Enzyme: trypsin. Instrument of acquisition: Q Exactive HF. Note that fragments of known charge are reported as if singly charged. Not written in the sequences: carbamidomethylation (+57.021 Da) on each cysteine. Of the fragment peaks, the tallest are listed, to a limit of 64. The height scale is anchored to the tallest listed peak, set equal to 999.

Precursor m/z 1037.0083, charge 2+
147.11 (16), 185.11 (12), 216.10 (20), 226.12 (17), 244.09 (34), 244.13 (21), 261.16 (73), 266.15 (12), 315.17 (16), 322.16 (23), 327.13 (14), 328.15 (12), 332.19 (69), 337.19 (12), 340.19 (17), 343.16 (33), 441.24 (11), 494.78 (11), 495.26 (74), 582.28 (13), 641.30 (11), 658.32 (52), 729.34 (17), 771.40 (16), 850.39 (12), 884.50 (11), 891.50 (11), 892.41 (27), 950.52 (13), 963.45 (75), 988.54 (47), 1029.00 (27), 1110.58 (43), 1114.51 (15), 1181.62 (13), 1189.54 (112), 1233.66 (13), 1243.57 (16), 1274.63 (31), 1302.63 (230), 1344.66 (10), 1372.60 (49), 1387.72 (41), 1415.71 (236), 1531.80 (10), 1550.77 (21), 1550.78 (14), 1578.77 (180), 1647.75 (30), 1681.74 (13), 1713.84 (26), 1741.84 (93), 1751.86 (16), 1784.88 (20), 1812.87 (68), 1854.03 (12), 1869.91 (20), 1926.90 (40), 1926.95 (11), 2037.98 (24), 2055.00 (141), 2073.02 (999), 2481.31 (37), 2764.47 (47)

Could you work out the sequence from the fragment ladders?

The neutral mass of the precursor (m/z 1037.0083, 2+) is 2072.002 Da.

The y series goes from the C-terminus, and its starting value is water plus a proton (19.018):
y1 147.11: +128.09 = K
y2 261.16: +114.05 = N
y3 332.19: +71.03 = A
y4 495.26: +163.07 = Y
y5 658.32: +163.06 = Y
y6 771.40: +113.08 = L/I
y7 884.50: +113.10 = L/I
y9 1110.58: +226.08 = maybe E + P; order not shown
y10 1181.62: +71.04 = A
y(n) 1751.86: +570.24 = residues left unassigned
Mass difference, last y ion to MH+: 321.15 = residues left unassigned

b ions, from the N-terminus, starting at a proton (1.007):
b(n) 185.11: +184.10 = maybe A + L/I, or P + S; order not shown
b(n) 322.16: +137.05 = H
b(n) 582.28: +260.12 = maybe L/I + M(+15.99), or P + Y; order not shown
b(n) 729.34: +147.06 = F
b(n) 892.41: +163.07 = Y
b(n) 963.45: +71.04 = A
b(n) 1189.54: +226.09 = maybe E + P; order not shown
b(n) 1302.63: +113.09 = L/I
b(n) 1415.71: +113.08 = L/I
b(n) 1578.77: +163.06 = Y
b(n) 1741.84: +163.07 = Y
b(n) 1812.87: +71.03 = A
MH+ - H2O - last b ion: 242.13 = maybe E + L/I, or K + N; order not shown

Together the steps give <gap 184.10>H<gap 260.12>FYA<gap 226.09>LLYYANK, with each open stretch written as its mass. L is written for L/I.

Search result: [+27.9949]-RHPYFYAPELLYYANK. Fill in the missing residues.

184.10: [+27.9949]-R, 184.096 by calculation
260.12: PY, 260.116 by calculation
226.09: PE, 226.095 by calculation
Whole peptide: calculated 2072.016 Da, measured 2072.002.

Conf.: good, 85%
Fragment annotation: 147.11 y1, 185.11 b1, 244.13 y2-NH3, 261.16 y2, 315.17 y3-NH3, 322.16 b2, 327.13 int YY, 332.19 y3, 340.19 int PEL, 495.26 y4, 582.28 b4, 641.30 y5-NH3, 658.32 y5, 729.34 b5, 771.40 y6, 884.50 y7, 892.41 b6, 963.45 b7, 1110.58 y9, 1181.62 y10, 1189.54 b9, 1274.63 a10, 1302.63 b10, 1387.72 a11, 1415.71 b11, 1550.78 a12, 1578.77 b12, 1713.84 a13, 1741.84 b13, 1751.86 y14, 1784.88 a14, 1812.87 b14, 2073.02 precursor